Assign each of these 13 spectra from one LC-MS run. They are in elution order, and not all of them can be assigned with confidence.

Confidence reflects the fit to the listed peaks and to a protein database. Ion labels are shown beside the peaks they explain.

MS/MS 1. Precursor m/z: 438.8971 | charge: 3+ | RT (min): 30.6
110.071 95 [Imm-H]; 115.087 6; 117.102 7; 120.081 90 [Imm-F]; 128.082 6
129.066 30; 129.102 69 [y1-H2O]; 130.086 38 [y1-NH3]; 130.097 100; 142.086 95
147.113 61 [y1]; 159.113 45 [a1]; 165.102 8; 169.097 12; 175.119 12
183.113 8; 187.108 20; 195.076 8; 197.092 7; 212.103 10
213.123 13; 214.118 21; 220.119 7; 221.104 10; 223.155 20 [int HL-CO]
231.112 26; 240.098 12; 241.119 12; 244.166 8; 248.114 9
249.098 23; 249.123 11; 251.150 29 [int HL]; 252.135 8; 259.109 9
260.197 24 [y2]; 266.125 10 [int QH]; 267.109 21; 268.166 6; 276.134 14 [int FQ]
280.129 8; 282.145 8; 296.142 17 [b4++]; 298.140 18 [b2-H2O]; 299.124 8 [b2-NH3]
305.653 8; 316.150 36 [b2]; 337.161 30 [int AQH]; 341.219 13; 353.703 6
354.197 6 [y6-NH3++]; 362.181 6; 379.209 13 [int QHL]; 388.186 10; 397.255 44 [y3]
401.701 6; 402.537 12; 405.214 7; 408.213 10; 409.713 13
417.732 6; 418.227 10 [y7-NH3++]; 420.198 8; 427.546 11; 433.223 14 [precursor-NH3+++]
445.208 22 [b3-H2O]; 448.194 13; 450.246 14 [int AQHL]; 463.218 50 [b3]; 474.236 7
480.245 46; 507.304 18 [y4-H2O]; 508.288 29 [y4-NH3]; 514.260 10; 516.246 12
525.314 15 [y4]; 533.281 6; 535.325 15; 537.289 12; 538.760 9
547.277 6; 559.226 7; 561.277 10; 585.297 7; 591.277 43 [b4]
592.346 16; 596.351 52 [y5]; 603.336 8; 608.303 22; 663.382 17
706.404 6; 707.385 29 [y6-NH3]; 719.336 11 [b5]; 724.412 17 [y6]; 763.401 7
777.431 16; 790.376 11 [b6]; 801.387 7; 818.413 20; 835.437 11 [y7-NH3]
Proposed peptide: K[+58.0055]EFQQAQHLK - likely
Measured neutral mass: 1313.669 Da

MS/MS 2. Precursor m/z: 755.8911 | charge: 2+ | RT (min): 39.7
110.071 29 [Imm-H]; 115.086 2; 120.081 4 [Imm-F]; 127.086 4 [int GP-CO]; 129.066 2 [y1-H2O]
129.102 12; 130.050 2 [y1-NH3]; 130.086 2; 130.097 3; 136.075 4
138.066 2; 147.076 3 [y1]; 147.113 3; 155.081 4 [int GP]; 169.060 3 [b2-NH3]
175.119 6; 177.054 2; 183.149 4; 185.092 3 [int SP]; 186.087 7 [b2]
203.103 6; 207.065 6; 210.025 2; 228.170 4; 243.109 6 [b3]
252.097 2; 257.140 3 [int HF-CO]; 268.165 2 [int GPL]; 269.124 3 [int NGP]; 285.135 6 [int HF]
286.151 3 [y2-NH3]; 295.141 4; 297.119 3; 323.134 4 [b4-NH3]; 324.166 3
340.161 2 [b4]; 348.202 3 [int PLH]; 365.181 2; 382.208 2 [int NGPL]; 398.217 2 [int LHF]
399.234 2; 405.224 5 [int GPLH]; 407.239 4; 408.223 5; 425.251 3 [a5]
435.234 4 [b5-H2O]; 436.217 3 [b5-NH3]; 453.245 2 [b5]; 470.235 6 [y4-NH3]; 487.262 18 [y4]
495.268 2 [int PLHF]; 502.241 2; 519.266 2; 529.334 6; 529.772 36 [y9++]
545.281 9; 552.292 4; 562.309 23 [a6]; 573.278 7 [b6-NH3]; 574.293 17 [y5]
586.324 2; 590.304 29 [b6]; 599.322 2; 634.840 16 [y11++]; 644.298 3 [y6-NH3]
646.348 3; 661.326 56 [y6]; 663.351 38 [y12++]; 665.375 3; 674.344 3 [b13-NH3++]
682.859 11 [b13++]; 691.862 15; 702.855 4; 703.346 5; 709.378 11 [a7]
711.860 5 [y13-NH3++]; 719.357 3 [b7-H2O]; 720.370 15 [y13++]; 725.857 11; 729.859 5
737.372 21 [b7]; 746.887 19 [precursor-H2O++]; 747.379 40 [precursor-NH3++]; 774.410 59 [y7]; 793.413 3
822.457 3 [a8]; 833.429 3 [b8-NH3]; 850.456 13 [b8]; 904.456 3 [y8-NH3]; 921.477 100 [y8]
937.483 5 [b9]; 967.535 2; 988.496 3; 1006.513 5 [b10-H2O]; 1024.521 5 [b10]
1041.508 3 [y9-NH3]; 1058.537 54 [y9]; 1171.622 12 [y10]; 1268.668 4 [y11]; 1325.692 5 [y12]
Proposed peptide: ANGPLHFISSPSRQ - confident
Modified residues: none | Precursor mass error: -0.8 ppm | Cleavages seen: 11 of 13 | Measured neutral mass: 1509.768 Da | Peptide ends: one end was not made by the enzyme

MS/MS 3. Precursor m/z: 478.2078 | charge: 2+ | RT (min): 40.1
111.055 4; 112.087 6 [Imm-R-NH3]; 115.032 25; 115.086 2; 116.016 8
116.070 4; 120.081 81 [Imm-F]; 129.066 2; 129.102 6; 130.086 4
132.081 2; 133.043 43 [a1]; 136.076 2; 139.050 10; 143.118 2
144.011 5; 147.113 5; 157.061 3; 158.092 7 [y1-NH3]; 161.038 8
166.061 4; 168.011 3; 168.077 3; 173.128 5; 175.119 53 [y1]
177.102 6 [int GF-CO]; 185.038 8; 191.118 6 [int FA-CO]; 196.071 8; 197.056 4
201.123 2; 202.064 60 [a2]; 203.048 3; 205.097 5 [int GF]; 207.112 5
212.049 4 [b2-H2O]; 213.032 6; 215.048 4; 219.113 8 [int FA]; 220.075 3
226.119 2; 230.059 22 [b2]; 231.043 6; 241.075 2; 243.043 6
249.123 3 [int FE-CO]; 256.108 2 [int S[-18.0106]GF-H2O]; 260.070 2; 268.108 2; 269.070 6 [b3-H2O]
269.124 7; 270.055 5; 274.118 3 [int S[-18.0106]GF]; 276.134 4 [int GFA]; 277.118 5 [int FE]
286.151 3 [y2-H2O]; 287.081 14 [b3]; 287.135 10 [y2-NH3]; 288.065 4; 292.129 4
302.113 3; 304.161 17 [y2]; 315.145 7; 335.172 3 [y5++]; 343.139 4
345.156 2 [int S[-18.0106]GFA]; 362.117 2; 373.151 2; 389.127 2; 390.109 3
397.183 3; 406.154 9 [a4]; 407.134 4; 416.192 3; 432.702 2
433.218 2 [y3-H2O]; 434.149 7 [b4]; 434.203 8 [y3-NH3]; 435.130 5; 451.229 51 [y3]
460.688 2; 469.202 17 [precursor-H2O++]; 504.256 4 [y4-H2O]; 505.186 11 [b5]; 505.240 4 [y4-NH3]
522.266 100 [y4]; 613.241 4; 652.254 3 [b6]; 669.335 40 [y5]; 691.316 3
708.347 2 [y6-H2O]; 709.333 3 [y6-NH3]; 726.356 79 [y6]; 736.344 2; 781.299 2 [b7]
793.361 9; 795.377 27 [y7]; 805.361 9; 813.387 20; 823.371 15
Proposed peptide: C[+57.0215]S[-18.0106]GFAFER - probable
Modified residues: carbamidomethylation on C1 and dehydration on S2 | Precursor mass error: -0.8 ppm | Cleavages seen: 7 of 7 | Measured neutral mass: 954.401 Da

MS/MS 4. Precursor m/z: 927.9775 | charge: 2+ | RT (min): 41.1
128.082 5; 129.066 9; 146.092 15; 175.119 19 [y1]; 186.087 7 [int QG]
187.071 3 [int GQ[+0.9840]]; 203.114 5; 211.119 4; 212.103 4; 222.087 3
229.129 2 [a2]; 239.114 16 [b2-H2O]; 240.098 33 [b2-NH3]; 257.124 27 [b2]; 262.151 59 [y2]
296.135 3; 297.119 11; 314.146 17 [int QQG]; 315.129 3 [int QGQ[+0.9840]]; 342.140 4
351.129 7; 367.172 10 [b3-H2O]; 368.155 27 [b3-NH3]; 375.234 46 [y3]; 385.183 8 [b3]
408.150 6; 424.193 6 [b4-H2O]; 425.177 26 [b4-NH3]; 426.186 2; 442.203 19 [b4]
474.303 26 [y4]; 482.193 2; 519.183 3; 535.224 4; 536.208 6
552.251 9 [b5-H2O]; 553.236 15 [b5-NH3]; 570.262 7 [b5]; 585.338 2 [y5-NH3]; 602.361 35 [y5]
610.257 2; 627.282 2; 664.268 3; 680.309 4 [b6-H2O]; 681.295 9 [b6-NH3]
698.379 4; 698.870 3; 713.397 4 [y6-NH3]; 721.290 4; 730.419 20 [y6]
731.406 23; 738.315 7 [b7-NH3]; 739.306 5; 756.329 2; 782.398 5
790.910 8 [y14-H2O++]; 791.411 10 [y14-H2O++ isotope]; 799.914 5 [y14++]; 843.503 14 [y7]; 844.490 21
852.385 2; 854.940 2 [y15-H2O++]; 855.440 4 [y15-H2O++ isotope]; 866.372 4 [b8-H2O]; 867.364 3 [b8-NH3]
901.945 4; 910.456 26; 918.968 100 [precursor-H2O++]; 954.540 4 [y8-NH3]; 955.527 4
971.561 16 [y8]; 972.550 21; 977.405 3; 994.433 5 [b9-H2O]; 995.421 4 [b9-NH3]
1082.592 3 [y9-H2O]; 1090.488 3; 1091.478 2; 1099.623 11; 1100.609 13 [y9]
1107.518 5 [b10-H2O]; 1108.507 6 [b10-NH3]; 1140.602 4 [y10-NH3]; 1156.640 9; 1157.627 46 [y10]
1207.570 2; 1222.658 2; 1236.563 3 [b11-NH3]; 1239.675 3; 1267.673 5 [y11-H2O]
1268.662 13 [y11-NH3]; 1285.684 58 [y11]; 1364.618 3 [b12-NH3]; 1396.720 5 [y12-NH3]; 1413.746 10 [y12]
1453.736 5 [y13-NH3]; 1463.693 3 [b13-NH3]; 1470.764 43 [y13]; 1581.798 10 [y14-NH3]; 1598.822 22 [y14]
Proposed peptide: QQQGQQGQ[+0.9840]QLQQVISR - possible; alternatively QQQGQQGQQ[+0.9840]LQQVISR - unlikely
Too few site-determining ions to place the modification firmly.
Measured neutral mass: 1853.940 Da

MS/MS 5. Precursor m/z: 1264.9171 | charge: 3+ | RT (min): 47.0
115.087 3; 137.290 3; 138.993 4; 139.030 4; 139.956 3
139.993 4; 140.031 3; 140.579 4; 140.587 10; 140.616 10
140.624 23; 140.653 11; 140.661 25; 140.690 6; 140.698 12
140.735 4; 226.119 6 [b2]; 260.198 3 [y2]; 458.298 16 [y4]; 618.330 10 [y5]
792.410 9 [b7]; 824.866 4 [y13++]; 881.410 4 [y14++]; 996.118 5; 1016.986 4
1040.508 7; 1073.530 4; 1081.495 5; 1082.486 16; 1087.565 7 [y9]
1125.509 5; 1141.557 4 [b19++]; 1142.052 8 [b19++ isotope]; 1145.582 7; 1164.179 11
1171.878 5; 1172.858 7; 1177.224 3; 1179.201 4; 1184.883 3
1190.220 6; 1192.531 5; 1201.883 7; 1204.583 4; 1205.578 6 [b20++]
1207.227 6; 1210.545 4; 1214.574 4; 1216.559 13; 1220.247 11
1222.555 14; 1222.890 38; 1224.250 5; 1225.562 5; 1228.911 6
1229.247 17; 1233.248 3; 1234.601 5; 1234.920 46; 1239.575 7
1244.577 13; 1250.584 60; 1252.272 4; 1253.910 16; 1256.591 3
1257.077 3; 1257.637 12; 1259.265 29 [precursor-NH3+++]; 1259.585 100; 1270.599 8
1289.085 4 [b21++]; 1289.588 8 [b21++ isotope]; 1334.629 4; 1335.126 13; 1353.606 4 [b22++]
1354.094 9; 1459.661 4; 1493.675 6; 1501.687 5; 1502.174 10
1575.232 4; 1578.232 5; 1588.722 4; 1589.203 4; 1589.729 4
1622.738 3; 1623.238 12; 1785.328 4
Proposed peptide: PQGPQQRPPLLQQC[+57.0215]C[+57.0215]NELHQEEPLC[+57.0215]VC[+57.0215]PTLK, carrying a calcium ion in place of two protons (+37.947 Da) at an undetermined site - possible
Measured neutral mass: 3791.729 Da

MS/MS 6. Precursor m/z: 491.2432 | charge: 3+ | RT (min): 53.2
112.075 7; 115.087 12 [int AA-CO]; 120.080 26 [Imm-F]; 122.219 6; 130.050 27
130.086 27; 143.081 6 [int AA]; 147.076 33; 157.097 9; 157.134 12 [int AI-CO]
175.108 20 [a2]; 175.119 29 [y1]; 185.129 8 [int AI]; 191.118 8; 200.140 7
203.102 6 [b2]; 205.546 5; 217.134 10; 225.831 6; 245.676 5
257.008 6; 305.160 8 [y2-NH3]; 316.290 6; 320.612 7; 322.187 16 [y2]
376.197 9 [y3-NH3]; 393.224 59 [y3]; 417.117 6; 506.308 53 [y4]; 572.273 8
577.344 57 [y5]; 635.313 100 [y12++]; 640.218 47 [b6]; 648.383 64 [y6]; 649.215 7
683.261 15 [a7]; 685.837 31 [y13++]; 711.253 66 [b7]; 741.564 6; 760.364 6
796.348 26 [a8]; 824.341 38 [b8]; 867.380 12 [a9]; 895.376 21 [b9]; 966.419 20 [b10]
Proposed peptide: TTGNEDAIAALAFR with a sodium ion in place of a proton (+21.982 Da) (unlocalised) - probable
Measured neutral mass: 1470.708 Da

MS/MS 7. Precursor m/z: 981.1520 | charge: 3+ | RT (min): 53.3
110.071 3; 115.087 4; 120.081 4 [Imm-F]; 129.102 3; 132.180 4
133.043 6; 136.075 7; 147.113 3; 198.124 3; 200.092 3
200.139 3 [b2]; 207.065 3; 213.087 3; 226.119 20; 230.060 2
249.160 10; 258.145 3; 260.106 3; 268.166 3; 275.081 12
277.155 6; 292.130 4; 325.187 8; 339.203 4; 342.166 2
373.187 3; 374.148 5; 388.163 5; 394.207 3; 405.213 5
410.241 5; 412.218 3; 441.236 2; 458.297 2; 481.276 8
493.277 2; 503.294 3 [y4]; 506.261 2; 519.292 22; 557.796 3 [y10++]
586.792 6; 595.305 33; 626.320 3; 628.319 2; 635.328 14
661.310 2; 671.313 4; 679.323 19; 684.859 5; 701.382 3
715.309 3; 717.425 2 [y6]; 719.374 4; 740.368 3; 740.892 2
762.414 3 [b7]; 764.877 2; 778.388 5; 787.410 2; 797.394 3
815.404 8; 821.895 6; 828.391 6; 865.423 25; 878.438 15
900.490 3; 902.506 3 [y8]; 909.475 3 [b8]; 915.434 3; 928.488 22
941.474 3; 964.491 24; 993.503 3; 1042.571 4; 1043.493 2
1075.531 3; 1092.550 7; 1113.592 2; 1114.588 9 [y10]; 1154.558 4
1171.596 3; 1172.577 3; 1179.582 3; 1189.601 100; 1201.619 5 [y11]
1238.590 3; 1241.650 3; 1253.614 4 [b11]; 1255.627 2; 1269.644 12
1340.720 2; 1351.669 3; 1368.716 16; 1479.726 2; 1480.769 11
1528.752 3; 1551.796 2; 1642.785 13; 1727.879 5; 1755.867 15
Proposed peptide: KATTFNVFESQPDFQSPN[+0.9840]GQTITINR - likely
Measured neutral mass: 2940.434 Da

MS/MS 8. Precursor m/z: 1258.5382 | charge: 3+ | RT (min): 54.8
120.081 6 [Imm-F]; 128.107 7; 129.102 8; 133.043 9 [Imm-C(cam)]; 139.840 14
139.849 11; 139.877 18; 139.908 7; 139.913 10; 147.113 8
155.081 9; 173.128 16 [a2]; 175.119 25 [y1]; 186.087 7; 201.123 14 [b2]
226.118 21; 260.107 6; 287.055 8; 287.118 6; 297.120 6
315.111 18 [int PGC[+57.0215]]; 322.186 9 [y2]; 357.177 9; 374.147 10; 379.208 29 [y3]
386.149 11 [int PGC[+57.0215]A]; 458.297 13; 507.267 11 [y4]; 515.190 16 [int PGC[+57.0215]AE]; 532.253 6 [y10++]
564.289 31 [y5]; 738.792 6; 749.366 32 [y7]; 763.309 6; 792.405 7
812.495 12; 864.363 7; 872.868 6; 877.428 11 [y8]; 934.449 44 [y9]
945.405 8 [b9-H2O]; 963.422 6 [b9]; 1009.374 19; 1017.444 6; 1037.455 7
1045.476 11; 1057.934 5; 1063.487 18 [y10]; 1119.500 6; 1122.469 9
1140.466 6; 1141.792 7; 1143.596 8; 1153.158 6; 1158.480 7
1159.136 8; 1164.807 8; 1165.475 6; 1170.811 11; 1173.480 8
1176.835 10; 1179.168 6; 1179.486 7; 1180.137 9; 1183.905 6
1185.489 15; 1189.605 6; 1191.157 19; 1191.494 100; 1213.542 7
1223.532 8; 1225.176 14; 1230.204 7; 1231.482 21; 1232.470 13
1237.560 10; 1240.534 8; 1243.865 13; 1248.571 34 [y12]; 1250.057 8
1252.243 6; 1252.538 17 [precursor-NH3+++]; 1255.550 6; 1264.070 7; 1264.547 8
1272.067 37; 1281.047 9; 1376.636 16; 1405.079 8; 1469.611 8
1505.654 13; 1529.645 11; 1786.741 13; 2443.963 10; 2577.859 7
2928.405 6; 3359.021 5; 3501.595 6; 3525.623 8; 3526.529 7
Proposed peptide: VTPGC[+57.0215]AETFM[+15.9949]DSPVFGQGQGQEQGQGQ[+0.9840]GQGQGQGFR as its M+1 isotope - unlikely; alternatively VTPGC[+57.0215]AETFM[+15.9949]DSPVFGQGQGQ[+0.9840]EQGQGQ[+0.9840]GQGQGQGFR - unlikely; alternatively VTPGC[+57.0215]AETFM[+15.9949]DSPVFGQ[+0.9840]GQGQEQGQGQ[+0.9840]GQGQGQGFR - unlikely; alternatively VTPGC[+57.0215]AETFM[+15.9949]DSPVFGQGQ[+0.9840]GQEQGQGQ[+0.9840]GQGQGQGFR - unlikely
Measured neutral mass: 3772.593 Da (M+1 peak)

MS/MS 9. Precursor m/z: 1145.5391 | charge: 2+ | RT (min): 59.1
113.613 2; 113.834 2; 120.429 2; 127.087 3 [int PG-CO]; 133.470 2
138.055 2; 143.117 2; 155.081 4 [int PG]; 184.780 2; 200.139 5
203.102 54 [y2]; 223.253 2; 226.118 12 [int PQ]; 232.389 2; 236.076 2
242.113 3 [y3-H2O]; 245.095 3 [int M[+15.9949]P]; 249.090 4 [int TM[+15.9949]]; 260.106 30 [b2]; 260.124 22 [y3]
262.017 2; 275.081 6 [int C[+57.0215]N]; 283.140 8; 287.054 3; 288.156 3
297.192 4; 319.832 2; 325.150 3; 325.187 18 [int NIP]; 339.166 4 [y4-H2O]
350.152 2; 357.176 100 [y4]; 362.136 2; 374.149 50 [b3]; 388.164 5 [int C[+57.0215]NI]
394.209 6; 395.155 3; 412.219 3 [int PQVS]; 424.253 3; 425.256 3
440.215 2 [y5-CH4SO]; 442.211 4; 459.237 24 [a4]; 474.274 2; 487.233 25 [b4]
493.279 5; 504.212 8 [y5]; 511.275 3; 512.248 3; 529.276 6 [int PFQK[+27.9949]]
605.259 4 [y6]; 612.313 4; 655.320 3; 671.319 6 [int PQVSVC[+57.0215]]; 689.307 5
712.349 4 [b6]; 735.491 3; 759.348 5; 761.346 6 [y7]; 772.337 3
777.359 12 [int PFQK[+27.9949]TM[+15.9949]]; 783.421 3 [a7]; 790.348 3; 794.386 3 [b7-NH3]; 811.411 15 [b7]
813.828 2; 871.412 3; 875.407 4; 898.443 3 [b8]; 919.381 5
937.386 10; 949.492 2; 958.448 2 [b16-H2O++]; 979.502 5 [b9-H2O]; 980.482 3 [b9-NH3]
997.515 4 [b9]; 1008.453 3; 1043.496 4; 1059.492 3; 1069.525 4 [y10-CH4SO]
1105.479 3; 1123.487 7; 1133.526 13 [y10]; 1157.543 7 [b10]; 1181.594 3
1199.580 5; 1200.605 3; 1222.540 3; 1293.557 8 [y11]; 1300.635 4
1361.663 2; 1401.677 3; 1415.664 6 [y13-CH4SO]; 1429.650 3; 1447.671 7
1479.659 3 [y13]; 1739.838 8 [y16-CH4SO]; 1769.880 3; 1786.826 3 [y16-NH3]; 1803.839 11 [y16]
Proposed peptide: VC[+57.0215]NIPQVSVC[+57.0215]PFQK[+27.9949]TM[+15.9949]PGPS - probable
Modified residues: carbamidomethylation on C2, carbamidomethylation on C10, formylation on K14 and oxidation on M16 | Precursor mass error: +1.9 ppm | Cleavages seen: 14 of 19 | Measured neutral mass: 2289.064 Da

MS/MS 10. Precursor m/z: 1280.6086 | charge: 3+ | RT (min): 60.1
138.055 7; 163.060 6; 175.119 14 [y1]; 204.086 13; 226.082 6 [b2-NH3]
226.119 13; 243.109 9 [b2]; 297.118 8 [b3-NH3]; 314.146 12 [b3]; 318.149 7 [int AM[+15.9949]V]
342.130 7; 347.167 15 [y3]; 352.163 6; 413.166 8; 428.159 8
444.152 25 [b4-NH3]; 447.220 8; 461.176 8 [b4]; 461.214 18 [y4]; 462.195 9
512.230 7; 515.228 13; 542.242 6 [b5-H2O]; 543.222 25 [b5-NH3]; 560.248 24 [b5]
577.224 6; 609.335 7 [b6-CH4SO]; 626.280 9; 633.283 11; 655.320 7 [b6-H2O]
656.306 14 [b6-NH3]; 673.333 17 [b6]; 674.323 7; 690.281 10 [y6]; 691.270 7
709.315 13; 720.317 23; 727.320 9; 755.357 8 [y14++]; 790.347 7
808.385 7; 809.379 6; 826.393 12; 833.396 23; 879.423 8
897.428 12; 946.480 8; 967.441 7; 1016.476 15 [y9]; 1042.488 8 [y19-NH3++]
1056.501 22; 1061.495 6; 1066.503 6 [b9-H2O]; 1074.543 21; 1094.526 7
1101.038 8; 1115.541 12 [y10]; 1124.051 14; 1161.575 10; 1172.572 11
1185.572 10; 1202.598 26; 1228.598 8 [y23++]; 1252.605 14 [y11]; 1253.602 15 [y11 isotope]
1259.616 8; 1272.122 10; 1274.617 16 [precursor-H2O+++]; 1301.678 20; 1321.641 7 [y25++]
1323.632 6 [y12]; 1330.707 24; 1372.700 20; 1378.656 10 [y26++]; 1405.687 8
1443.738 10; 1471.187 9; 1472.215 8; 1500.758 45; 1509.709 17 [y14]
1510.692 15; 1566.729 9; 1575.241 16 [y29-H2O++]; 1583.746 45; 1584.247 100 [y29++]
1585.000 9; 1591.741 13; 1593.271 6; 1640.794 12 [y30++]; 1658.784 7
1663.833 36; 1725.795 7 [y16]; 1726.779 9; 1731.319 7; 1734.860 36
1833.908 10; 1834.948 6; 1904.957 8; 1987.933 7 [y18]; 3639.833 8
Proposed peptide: QNAM[+15.9949]VLPQWNAN[+0.9840]ANAVLYVTDGEAHVQVVNDNGDR - likely; alternatively QNAM[+15.9949]VLPQWN[+0.9840]ANANAVLYVTDGEAHVQVVNDNGDR - unlikely; alternatively QNAM[+15.9949]VLPQWNANANAVLYVTDGEAHVQVVNDNGDR as its M+1 isotope - unlikely; alternatively QNAM[+15.9949]VLPQWNANAN[+0.9840]AVLYVTDGEAHVQVVNDNGDR - unlikely
Measured neutral mass: 3838.804 Da

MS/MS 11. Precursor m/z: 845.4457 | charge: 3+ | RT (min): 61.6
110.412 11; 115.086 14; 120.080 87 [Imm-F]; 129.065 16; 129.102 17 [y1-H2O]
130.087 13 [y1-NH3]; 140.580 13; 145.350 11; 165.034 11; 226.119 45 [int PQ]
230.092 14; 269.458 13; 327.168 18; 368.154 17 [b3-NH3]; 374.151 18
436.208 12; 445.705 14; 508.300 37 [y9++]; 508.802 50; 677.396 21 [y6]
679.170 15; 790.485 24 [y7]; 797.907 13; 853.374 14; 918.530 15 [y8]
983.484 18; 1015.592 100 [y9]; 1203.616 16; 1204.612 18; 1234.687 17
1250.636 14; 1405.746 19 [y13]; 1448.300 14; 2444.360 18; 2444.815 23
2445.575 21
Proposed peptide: QQQKQNNIFN[+0.9840]GFAPQILAQAFK - unlikely; alternatively QQQKQN[+0.9840]NIFNGFAPQILAQAFK - unlikely; alternatively QQQKQNN[+0.9840]IFNGFAPQILAQAFK - unlikely; alternatively QQQKQ[+0.9840]NNIFNGFAPQILAQAFK - unlikely
Measured neutral mass: 2533.315 Da

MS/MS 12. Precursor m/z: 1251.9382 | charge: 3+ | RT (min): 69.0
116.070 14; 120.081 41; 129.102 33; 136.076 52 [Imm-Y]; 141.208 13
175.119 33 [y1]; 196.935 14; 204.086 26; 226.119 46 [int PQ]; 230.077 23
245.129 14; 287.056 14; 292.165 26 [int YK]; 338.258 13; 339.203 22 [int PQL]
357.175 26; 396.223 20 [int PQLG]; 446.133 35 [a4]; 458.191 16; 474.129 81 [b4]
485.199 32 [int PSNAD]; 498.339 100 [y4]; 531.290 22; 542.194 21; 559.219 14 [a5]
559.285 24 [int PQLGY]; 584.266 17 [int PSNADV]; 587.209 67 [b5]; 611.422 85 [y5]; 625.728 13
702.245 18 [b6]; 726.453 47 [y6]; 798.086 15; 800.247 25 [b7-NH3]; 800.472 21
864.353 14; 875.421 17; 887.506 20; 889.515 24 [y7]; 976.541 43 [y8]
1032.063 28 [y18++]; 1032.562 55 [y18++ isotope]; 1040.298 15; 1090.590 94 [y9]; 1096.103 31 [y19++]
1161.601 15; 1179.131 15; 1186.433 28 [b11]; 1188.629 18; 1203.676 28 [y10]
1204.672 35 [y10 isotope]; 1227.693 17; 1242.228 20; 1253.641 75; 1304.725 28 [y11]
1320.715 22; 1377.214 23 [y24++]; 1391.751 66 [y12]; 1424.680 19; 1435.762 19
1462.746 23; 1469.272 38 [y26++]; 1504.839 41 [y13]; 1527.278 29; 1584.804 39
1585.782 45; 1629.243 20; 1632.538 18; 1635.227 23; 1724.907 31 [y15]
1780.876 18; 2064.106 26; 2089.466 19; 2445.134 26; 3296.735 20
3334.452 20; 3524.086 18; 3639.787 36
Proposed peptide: C[+57.0215]TDN[-17.0265]LDDPSNADVYKPQLGYISTLNSYDLPILR - likely
Measured neutral mass: 3752.793 Da

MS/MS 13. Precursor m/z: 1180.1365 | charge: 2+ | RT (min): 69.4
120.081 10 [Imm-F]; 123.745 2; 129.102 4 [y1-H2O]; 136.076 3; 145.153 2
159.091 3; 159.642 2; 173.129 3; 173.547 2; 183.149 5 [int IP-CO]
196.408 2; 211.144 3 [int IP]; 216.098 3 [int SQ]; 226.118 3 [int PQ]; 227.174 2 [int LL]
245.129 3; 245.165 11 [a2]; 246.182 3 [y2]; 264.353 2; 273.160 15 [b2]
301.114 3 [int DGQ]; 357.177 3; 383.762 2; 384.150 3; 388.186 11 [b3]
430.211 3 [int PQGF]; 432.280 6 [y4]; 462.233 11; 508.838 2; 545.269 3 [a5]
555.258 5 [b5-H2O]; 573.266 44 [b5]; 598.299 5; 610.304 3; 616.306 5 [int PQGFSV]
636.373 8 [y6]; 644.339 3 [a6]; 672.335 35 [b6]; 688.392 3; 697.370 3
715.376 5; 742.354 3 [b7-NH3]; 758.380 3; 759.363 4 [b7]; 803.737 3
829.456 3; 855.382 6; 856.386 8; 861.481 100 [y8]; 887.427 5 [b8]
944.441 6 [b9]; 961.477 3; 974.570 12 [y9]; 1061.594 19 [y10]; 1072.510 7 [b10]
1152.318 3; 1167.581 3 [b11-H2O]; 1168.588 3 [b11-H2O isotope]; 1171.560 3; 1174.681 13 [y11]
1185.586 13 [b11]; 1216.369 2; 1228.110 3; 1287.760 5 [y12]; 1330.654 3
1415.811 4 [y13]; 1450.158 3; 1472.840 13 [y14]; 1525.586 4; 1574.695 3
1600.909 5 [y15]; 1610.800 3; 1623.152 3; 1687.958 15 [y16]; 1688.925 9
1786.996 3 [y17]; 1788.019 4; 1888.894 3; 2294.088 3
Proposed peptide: [+26.0157]-VFDGQVSQGQLLSIPQGFSVVK - probable
Modified residues: an acetaldehyde adduct on the N-terminus | Precursor mass error: +0.0 ppm | Cleavages seen: 15 of 21 | Measured neutral mass: 2358.258 Da

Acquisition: Experimental condition: organism: Brassica napus; material: rapeseed protein isolate; extract: alkaline extraction, acid precipitation, soluble at pH 7.2, ultrafiltration 3 kDa. The sample was digested using trypsin. Instrument = Orbitrap Exploris 480; fragmentation = HCD.